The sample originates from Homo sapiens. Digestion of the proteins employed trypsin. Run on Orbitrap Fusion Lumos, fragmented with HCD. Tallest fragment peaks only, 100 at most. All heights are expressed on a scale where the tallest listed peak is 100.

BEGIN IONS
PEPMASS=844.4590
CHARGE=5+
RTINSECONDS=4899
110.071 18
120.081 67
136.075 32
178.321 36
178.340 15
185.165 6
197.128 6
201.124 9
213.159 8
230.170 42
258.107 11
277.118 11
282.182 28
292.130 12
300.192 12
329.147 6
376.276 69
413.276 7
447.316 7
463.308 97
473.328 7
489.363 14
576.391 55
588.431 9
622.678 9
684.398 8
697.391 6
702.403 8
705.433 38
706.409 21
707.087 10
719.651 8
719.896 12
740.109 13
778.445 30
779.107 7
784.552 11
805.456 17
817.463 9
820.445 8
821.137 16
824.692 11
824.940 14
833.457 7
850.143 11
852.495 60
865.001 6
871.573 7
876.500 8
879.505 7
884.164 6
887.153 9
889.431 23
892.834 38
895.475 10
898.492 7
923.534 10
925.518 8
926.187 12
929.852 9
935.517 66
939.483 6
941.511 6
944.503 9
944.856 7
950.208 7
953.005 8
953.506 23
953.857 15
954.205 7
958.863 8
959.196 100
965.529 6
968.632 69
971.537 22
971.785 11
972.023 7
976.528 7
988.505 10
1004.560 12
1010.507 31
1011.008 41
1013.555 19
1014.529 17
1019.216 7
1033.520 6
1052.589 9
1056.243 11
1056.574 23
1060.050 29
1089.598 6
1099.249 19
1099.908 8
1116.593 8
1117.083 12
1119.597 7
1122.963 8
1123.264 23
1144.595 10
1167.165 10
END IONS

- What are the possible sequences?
  [+229.1629]-YLAEVAAGDDK[+229.1629]K[+229.1629]GIVDQSQQAYQEAFEISK[+229.1629] (0.99)

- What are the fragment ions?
  959.196 → b21+++
463.308 → y2
376.276 → y1
120.081 → immonium F
935.517 → b20+++
852.495 → y5
576.391 → y3
230.170 → cleaved tag
705.433 → y4
892.834 → b19+++
136.075 → immonium Y
778.445 → b16+++
1056.574 → b23+++ 13C
706.409 → b4
1099.249 → b24+++
1013.555 → b22+++
805.456 → b5
821.137 → b17+++
740.109 → b15+++
1004.560 → b8
292.130 → int(YQ)
277.118 → int(FE)
258.107 → int(QE)
1056.243 → b23+++
850.143 → b18+++
1167.165 → b16++
707.087 → b14+++
923.534 → y6
201.124 → int(IS)
1052.589 → y7
876.500 → b6
213.159 → int(IV)
1119.597 → b9
329.147 → int(QEA)
185.165 → int(IV-CO)

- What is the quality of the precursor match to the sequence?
  Calc. m/z 844.4606, error -1.9 ppm.

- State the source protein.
  14-3-3 protein zeta/delta (YWHAZ, P63104), residues 128 to 157.

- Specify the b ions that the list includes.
  b4, b5, b6, b8, b9, b14, b15, b16, b17, b18, b19, b20, b21, b22, b23 and b24.